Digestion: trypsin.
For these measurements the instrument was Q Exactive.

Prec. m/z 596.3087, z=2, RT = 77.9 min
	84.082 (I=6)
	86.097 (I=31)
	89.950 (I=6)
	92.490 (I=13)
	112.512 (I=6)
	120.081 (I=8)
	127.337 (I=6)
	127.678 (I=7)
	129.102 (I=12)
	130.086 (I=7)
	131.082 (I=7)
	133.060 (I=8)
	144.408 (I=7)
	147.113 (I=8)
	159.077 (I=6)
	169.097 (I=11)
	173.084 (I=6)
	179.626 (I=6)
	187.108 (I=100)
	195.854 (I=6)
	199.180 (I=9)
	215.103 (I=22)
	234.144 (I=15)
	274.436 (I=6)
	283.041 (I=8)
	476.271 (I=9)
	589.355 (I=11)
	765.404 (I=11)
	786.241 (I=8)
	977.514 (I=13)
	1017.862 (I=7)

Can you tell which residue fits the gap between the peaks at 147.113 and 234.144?
The spacing comes out at 87.031. That corresponds to serine (S), residue mass 87.032.

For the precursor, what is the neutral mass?
1190.603 Da, from (m/z − 1.00728) × 2.

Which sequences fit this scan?
1. DVSATELLESK [near certain, 99%]

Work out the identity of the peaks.
187.108 = a(2), 86.097 = imm(L/I), 215.103 = b(2), 234.144 = y(2), 977.514 = y(9), 129.102 = y(1)-H2O, 589.355 = y(5), 476.271 = y(4), 147.113 = y(1), 130.086 = y(1)-NH3, 131.082 = internal-SA-CO, 84.082 = imm(K-NH3), 159.077 = internal-SA

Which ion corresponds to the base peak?
The annotation at m/z 187.108 is a(2), which stands for the first 2 residues (DV), charge 1+, minus CO.